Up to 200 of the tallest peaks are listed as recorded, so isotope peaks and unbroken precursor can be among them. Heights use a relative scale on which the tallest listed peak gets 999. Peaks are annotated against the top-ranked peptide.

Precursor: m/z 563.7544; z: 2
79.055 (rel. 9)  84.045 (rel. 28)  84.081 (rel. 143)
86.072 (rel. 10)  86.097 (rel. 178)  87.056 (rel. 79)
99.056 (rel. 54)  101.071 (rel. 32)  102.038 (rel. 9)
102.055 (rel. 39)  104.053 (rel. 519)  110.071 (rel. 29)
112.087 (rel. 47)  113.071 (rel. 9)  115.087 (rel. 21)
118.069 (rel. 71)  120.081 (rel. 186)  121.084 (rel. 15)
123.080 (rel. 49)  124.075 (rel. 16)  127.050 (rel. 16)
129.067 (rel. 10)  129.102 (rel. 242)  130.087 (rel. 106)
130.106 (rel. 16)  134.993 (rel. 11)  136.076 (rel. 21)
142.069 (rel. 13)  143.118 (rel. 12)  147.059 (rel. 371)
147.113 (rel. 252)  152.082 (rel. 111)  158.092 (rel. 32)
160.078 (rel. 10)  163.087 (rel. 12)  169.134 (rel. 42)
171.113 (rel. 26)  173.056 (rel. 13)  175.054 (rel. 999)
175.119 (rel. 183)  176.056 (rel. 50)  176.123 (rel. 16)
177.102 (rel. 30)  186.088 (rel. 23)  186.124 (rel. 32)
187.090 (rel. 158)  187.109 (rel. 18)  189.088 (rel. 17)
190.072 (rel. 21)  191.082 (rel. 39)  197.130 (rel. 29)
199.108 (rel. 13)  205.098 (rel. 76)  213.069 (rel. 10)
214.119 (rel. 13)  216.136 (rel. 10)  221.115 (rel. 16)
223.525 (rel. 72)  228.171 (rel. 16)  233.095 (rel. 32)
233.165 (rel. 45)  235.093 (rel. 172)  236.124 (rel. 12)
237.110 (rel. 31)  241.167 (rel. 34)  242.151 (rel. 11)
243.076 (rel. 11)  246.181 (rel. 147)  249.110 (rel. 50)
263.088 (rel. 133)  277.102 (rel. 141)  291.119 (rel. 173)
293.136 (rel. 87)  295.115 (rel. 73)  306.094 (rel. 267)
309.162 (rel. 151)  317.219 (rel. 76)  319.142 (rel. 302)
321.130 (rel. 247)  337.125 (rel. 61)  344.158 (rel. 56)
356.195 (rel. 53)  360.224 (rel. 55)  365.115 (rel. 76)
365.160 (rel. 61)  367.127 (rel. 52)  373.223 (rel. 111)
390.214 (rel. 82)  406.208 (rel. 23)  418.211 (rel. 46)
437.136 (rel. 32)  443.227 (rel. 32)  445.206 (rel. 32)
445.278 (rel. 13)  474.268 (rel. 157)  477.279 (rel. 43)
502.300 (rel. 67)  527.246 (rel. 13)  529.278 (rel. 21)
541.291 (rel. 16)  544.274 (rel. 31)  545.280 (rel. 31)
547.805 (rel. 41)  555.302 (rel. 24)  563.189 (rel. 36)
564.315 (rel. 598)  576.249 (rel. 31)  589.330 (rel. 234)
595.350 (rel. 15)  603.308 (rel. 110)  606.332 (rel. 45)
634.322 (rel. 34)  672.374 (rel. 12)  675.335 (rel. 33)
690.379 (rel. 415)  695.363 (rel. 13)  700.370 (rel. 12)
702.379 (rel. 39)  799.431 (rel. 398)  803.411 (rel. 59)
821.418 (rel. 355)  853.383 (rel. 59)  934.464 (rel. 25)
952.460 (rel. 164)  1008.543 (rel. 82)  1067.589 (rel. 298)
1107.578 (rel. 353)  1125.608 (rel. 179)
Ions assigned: 147.11 [y1+ +K] | 246.18 [y2+ +V] | 317.22 [y3+ +A] | 445.28 [y4+ +Q] | 502.30 [y5+ +G] | 589.33 [y6+ +S] | 690.38 [y7+ +T] | 821.42 [y8+ +M] | 952.46 [y9+ +M] | 175.05 [b1+ +(+43.01)-M] | 306.09 [b2+ +M] | 437.14 [b3+ +M] | 129.10 [y1-H2O+] | 130.09 [y1-NH3+] | 228.17 [y2-H2O+] | 672.37 [y7-H2O+] | 803.41 [y8-H2O+] | 147.06 [a1+] | 344.16 [internal SGQA] | 356.20 [internal GQAV] | 84.05 [imm Q-NH3] | 84.08 [imm K-NH3] | 101.07 [imm Q] | 104.05 [imm M] | 130.11 [y1-H2O+ 13C] | 176.06 [b1+ 13C]
Likeliest peptide: (+43.01)-MMMTSGQAVK
Est. probability: 85%
Also possible: anything else (15%)
Calculated mass: 1125.4981 Da; Precursor mass error: -3.4 ppm; Intensity explained: 40%; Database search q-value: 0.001

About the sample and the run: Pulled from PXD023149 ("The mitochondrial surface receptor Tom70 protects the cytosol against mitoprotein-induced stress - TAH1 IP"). The sample analysed here came from Saccharomyces cerevisiae. Yeast glass-bead lysis in NP-40 buffer, GFP-Trap immunoprecipitation, on-bead trypsin digest, C18 StageTip cleanup; 30 cm C18 column, 90 min gradient, Q Exactive HF, data-dependent top15 HCD. Conditions of this sample: material: cell lysate; extract: GFP-Trap immunoprecipitate. Digestion: trypsin. MS used: Q Exactive HF. Multiply charged fragments may be listed at their singly charged m/z, since the data were charge-deconvoluted.